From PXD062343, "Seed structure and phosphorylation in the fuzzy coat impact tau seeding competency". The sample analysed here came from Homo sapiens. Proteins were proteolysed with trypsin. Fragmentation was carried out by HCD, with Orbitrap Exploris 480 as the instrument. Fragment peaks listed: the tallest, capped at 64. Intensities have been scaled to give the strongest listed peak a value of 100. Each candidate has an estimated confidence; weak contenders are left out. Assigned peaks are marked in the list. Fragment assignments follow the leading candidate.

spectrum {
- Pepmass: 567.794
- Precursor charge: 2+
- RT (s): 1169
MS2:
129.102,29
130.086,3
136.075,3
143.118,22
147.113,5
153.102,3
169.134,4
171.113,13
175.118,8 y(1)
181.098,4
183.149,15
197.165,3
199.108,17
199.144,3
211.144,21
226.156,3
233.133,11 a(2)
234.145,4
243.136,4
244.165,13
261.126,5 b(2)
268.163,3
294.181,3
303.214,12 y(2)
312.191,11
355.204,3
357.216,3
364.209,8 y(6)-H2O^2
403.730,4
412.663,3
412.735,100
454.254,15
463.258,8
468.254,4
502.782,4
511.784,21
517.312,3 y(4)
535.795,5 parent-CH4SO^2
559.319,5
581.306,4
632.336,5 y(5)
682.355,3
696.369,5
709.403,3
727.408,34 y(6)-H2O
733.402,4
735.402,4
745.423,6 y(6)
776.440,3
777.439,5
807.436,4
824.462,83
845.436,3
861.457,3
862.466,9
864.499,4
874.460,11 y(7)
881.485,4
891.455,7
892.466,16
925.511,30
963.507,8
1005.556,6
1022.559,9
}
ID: M(ox)LELDVDKR
Confidence: 99%
Could also be: n/a
Modified residues: oxidation on M1
Intensity explained: 16%
Cleavages seen: 6 of 8
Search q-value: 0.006
Organism: Homo sapiens
Residues the ladder does not order: M1-L2, V6-D7